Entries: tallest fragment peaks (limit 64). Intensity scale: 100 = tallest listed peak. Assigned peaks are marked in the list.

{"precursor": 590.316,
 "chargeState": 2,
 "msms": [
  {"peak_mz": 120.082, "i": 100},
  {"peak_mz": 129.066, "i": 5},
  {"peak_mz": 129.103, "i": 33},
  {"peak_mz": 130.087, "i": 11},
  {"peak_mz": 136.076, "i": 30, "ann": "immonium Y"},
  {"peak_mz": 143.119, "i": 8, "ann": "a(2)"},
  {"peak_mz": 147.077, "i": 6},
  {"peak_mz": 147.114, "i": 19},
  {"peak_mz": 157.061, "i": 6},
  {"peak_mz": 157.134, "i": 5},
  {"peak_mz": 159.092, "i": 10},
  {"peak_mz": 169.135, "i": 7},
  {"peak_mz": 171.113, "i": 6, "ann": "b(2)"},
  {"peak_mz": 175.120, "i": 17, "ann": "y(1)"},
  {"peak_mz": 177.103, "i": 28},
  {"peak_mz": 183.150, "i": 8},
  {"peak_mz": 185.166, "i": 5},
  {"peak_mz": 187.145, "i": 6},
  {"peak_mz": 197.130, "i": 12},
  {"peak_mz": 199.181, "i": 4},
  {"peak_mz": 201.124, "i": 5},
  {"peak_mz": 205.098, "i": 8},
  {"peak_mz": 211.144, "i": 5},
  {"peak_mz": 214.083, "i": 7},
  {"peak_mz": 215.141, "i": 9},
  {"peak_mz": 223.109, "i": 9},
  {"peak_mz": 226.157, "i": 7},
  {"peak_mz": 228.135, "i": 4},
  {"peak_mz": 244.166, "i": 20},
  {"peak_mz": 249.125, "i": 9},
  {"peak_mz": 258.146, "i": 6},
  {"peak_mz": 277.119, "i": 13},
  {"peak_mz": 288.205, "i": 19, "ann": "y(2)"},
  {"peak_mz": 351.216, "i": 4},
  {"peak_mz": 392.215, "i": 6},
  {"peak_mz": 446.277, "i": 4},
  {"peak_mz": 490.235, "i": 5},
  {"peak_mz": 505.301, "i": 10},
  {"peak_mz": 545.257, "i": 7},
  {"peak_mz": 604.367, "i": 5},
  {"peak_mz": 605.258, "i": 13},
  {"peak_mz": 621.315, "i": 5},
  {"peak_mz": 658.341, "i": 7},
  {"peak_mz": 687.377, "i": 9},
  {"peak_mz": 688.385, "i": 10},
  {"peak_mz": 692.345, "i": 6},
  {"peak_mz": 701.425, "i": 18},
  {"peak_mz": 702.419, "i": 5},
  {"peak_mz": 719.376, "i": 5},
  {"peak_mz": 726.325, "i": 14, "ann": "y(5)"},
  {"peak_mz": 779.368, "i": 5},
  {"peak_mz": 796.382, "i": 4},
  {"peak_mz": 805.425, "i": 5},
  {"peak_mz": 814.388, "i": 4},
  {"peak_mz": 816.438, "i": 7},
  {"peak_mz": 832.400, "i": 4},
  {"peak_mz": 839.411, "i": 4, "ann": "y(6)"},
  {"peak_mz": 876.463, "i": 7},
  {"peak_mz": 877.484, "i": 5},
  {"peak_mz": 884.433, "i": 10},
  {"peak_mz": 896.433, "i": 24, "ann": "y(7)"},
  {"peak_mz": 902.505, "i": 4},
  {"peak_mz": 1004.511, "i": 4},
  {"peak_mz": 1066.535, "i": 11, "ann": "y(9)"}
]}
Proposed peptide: IGIGIC[Carbamidomethyl]YDIR - 99%
PTMs: carbamidomethylation on C6
Elemental formula: C52H86N14O15S
Bonds covered: 7 of 9
Order taken from the database: C6-D8

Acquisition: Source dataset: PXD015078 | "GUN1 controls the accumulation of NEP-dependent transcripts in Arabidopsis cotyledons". Organism(s): Arabidopsis thaliana. Sample conditions: strain: Col-0; genotype: wild type; material: seedlings (cotyledons); treatment: none (no lincomycin); time: 6 days after sowing; extract: soluble protein fraction. The proteins had been digested by trypsin. MS instrument: Q Exactive.